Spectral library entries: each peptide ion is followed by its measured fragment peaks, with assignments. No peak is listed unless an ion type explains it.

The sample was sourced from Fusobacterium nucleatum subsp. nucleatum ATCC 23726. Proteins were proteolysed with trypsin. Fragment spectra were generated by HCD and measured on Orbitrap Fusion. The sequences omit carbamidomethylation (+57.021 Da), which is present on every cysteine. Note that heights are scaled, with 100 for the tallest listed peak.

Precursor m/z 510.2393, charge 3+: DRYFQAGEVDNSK
129.066[19] (AG internal)
129.102[22] (y1-H2O)
130.086[8] (y1-NH3)
136.076[17] (immonium Y)
147.113[17] (y1)
159.077[14] (GE-CO internal)
187.072[33] (GE internal)
202.082[6] (NS internal)
215.103[7] (VD internal)
216.135[9] (y2-H2O)
230.077[11] (DN internal)
234.145[38] (y2)
255.109[34] (b2-NH3)
258.109[10] (AGE internal)
272.136[42] (b2)
276.135[6] (FQ internal)
283.144[6] (YF-CO internal)
286.140[7] (GEV internal)
311.139[4] (YF internal)
317.110[6] (DNS internal)
329.146[6] (VDN internal)
330.178[5] (y3-H2O)
331.162[17] (y3-NH3)
348.188[48] (y3)
355.667[6] (b5++)
407.205[16] (a3)
418.173[11] (b3-NH3)
435.199[65] (b3)
445.205[7] (y4-H2O)
446.189[22] (y4-NH3)
463.216[72] (y4)
467.240[6] (RYF internal)
545.258[5] (y5-NH3)
554.273[52] (a4)
562.284[69] (y5)
565.241[15] (b4-NH3)
582.268[100] (b4)
673.316[10] (y6-H2O)
682.332[28] (a5)
691.326[21] (y6)
693.302[5] (b5-NH3)
710.327[84] (b5)
730.338[8] (y7-H2O)
731.327[7] (y7-NH3)
748.348[58] (y7)
753.369[20] (a6)
764.337[6] (b6-NH3)
781.364[11] (b6)
801.375[4] (y8-H2O)
810.391[7] (a7)
819.385[29] (y8)
821.360[12] (b7-NH3)
838.385[16] (b7)
939.434[9] (a8)
950.402[6] (b8-NH3)
967.428[10] (b8)
Confidence: secure

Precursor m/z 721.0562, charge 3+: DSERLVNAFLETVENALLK
158.093[3] (NA-CO internal)
173.129[9] (TV-CO internal)
186.088[6] (NA internal)
191.118[3] (AF-CO internal)
201.124[5] (TV internal)
215.139[7] (LE-CO internal)
219.113[3] (AF internal)
229.119[3] (VE internal)
233.165[7] (FL-CO internal)
243.134[10] (LE internal)
244.093[4] (EN internal)
260.197[16] (y2)
261.160[4] (FL internal)
297.120[7] (ENA-H2O internal)
299.172[7] (NAL internal)
315.131[17] (ENA internal)
326.172[6] (LET-H2O internal)
333.157[3] (NAF internal)
343.162[5] (VEN internal)
344.182[2] (LET internal)
373.282[12] (y3)
407.708[11] (b7++)
414.200[7] (VENA internal)
428.215[9] (ENAL internal)
434.221[3] (b8-H2O++)
434.714[3] (b8-NH3++)
443.226[20] (b8++)
444.319[10] (y4)
471.185[3] (b4-NH3)
488.211[9] (b4)
516.760[3] (b9++)
558.363[17] (y5)
573.302[5] (b10++)
584.270[3] (b5-NH3)
601.296[10] (b5)
669.394[5] (y6-H2O)
672.371[5] (a6)
687.406[42] (y6)
700.365[20] (b6)
786.475[21] (y7)
814.409[40] (b7)
857.450[41] (a8)
868.424[4] (b8-NH3)
885.445[100] (b8)
887.523[36] (y8)
998.553[12] (y9-H2O)
1004.519[42] (a9)
1015.489[5] (b9-NH3)
1016.565[30] (y9)
1032.514[91] (b9)
1111.638[3] (y10-H2O)
1117.603[16] (a10)
1129.649[12] (y10)
1145.598[18] (b10)
1246.646[4] (a11)
1274.642[9] (b11)
1357.678[7] (b12-H2O)
1375.690[2] (b12)
Confidence: secure